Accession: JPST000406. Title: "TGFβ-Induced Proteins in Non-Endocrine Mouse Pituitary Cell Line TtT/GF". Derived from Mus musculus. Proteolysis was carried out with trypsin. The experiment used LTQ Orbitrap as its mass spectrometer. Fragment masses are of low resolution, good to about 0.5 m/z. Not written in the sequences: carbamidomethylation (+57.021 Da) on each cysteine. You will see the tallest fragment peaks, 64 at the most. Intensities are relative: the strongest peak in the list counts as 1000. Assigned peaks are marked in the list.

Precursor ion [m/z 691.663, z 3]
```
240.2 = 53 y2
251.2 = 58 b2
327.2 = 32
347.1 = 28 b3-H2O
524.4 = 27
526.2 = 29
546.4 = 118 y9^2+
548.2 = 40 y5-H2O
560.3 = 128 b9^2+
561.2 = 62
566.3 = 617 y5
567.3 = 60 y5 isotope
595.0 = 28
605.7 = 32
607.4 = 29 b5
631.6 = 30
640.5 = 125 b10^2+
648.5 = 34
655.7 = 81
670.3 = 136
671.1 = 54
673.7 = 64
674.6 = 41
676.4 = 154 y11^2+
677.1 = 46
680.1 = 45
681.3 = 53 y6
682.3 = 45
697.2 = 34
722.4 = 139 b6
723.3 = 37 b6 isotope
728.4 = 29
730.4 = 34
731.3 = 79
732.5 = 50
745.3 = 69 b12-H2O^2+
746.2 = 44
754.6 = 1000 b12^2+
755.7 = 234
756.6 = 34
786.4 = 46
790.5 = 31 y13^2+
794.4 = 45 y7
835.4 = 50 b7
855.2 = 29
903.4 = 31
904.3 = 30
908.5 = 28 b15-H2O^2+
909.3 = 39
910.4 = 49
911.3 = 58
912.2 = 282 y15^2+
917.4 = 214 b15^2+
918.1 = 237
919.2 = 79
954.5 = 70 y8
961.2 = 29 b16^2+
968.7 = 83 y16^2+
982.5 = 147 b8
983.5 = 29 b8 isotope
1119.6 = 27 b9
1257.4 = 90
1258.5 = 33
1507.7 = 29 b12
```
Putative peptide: HLNEIDLFHCIDPNDSK(+6.02) [0.99]
PTMs: a heavy SILAC label on K17
Molecular formula: C83[13C]6H135N25O30S
Monoisotopic mass: 2071.9729 Da
Matched intensity: 65%
Protein match: Prostaglandin E synthase 3 (Ptges3, Q9R0Q7)
Measured neutral mass: 2071.967 Da
Order taken from the database: N3-E4, P13-D15